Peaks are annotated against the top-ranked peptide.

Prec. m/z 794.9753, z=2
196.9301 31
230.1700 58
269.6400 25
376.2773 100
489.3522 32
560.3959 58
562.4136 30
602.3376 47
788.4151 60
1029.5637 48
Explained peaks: 230.17 [cleaved tag] | 376.28 [y1] | 489.35 [y2] | 560.40 [y3] | 602.34 [b4] | 788.42 [b5] | 1029.56 [b7]
Candidate: [TMT6plex]-SVGEWLQAIK[TMT6plex]
Certainty: confident
Elemental formula: C68[13C]8H123N15[15N]2O19 | Bond coverage: 5 of 9

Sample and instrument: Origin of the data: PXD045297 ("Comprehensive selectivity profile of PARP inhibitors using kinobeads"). This one is from Homo sapiens. Sample details: material: lysate mix of HEK293, K-562, HepG2 cells and placenta; method: kinobeads pull-down, TMT labelled. The enzyme used for digestion was trypsin.